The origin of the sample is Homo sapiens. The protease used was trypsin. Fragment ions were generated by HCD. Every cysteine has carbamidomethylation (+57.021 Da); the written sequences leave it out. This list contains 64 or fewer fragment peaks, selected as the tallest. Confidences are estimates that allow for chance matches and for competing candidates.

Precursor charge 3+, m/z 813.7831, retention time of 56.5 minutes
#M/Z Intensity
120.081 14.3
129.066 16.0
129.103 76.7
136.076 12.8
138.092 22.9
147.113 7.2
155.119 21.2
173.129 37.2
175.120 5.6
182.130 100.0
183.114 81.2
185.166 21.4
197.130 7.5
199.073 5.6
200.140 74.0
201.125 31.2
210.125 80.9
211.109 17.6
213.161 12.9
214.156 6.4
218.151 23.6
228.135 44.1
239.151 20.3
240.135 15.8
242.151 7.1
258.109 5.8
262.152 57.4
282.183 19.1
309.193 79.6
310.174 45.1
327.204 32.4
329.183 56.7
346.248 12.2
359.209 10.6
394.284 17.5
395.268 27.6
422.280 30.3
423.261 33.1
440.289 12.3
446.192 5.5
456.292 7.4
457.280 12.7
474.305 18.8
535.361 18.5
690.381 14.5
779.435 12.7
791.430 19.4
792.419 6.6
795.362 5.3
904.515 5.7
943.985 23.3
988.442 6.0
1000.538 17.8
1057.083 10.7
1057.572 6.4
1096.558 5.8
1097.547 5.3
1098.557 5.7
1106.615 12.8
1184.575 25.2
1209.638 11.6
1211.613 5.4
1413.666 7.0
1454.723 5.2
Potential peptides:
* QVVILSQDSFYRVLTSEQKAK, probability 0.99
Modified residues: none | Chemical formula: C109H179N29O34 | Precursor error: +4.3 ppm | Intensity explained: 60% | Species: Homo sapiens | Measured neutral mass: 2438.327 Da | Order not fixed by the main ion series: Q1-V2, S6-V13, S16-E17
Assigned peaks: 147.113 y1 +K | 218.151 y2 +A | 346.248 y3 +K | 474.305 y4 +Q | 690.381 y6 +SE | 791.430 y7 +T | 904.515 y8 +L | 943.985 y16++ | 1000.538 y17++ +L | 1057.083 y18++ +I | 1106.615 y19++ +V | 228.135 b2 +QV | 327.204 b3 +V | 440.289 b4 +I | 129.103 y1-H2O | 201.125 y2-NH3 | 456.292 y4-H2O | 457.280 y4-NH3 | 210.125 b2-H2O | 211.109 b2-NH3 | 309.193 b3-H2O | 310.174 b3-NH3 | 422.280 b4-H2O | 423.261 b4-NH3 | 535.361 b5-H2O | 200.140 a2 | 185.166 int. VI-CO | 213.161 int. VI | 258.109 int. EQ | 329.183 int. LSQ | 446.192 int. TSEQ | 120.081 imm(F) | 136.076 imm(Y)